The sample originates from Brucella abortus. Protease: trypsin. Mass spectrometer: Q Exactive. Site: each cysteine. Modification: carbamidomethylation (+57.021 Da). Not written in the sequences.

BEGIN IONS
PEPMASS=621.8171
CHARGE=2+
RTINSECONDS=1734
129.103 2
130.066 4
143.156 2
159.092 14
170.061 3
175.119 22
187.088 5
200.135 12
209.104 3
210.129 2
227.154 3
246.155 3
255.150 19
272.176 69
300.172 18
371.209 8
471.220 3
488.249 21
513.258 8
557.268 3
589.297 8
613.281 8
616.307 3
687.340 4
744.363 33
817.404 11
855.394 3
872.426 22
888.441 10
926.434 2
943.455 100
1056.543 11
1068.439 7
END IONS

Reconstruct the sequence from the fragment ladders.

Since the precursor at m/z 621.8171 has charge 2+, its neutral mass is 1241.620 Da.

Starting from water plus a proton (19.018), the y series reads from the C-terminus:
y1 175.119: +156.101 = R
y? 488.249: +313.130 = a gap (residues unknown)
y? 616.307: +128.058 = Q
y? 687.340: +71.033 = A
y? 744.363: +57.023 = G
y? 872.426: +128.063 = Q
y? 943.455: +71.029 = A
y? 1056.543: +113.088 = L/I
Last y -> MH+ (whole peptide): 186.08 = W

b ions in order from the N-terminus, measured from a proton (1.007):
b2 300.172: +299.165 = possibly L/I + W (order not shown)
b3 371.209: +71.037 = A

Partial sequence: WLAQGAQ<313.130>R. Read L as L or I.

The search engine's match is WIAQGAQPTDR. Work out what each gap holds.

PTD accounts for the 313.130 gap (calc. 313.127).
The peptide's calculated mass is 1241.615 Da.

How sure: 99%
Assigned peaks:
- immonium W, 159.092
- y1, 175.119
- a2, 272.176
- b2, 300.172
- b3, 371.209
- y4-NH3, 471.220
- y4, 488.249
- y5, 616.307
- y6, 687.340
- y7, 744.363
- y8-NH3, 855.394
- y8, 872.426
- y9-NH3, 926.434
- y9, 943.455
- y10, 1056.543